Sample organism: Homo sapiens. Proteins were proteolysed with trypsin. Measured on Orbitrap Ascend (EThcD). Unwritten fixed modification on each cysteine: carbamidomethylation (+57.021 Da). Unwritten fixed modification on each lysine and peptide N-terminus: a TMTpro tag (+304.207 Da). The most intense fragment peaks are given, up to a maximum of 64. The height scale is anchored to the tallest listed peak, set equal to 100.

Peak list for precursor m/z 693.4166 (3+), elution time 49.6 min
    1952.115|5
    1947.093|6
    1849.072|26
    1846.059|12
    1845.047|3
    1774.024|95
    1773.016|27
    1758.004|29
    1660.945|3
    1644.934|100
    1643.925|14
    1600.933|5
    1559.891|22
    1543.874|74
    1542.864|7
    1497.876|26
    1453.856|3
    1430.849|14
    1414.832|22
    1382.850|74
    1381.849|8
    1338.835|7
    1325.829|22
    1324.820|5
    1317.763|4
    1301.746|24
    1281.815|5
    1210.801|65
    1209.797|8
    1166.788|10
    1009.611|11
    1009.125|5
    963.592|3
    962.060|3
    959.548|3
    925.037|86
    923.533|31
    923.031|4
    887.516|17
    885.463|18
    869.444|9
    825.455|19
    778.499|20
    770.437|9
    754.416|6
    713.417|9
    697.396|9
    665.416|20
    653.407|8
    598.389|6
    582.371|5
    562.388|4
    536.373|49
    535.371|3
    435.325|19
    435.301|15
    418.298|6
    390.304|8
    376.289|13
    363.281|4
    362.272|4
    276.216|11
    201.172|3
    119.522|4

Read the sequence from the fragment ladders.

The precursor has m/z 693.4166 and charge 3+, which gives a neutral mass of 2077.228 Da.

y ladder, starting at 19.018 for water plus a proton, read from the C-terminus:
y2 598.389: +579.371 = a gap (could be F + K(+304.21), in either order)
y3 713.417: +115.028 = D
y4 770.437: +57.020 = G
y5 885.463: +115.026 = D
y6 1317.763: +432.300 = K(+304.21)
y7 1430.849: +113.086 = L/I
y8 1559.891: +129.042 = E
y9 1660.945: +101.054 = T
What remains between the final y ion and the whole peptide (MH+)? 417.29 = L/I with the terminal +304.21

So far the sequence reads LTELKDGD<579.371>, with masses in place of the unread parts. Mass does not tell L from I, so L stands for either.

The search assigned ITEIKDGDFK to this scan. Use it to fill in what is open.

FK[+304.2071] accounts for the 579.371 gap (calc. 579.371).
Its calculated mass is 2077.224 Da, and the precursor gives 2077.228.

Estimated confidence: confident
Assigned peaks:
598.389	y2
713.417	y3
770.437	y4
885.463	y5
1317.763	y6
1430.849	y7
1559.891	y8
1660.945	y9
435.301	z1
582.371	z2
697.396	z3
754.416	z4
869.444	z5
1301.746	z6
1414.832	z7
1543.874	z8
418.298	b1
435.325	c1
536.373	c2
665.416	c3
778.499	c4
1210.801	c5
1325.829	c6
1382.850	c7
1497.876	c8
1644.934	c9
1542.864	y8-NH3
1643.925	y9-NH3
1209.797	c5-H
1324.820	c6-H
1381.849	c7-H
390.304	a1